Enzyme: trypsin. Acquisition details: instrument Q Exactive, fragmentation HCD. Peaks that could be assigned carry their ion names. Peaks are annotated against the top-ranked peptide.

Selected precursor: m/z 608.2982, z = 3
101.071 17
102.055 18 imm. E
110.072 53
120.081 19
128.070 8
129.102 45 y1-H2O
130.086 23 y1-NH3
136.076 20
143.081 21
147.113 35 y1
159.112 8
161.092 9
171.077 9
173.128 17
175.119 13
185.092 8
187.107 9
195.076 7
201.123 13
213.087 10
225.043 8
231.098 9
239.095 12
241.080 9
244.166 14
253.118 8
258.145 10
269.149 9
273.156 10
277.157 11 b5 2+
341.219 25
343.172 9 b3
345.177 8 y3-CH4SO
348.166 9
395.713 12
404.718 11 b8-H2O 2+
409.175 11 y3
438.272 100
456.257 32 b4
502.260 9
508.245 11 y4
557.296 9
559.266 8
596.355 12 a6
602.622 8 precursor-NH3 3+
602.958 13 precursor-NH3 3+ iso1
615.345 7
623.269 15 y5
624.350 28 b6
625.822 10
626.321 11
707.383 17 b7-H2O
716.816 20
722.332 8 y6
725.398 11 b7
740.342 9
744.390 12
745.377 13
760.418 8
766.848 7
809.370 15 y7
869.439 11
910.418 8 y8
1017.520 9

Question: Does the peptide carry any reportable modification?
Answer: Affirmative: oxidation on M15.

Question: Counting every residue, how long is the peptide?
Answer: 17 residues in total.

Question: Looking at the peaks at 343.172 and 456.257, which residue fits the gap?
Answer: The gap equals 113.085 and corresponds to leucine or isoleucine (L/I), which has a residue mass of 113.084.

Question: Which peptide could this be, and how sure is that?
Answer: RGELPATTSTSVDVM[Oxidation]DK [99%]

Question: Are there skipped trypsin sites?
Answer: 1 found, after R1.

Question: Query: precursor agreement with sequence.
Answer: theoretical_mz=608.2999; error=-2.8 ppm.

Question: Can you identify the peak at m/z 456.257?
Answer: m/z 456.257 represents b4, namely the first 4 residues (RGEL), charge 1+.

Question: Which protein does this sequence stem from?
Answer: Eukaryotic translation initiation factor 3 subunit C (eIF3c, A1ZAX1), residues 500 to 516.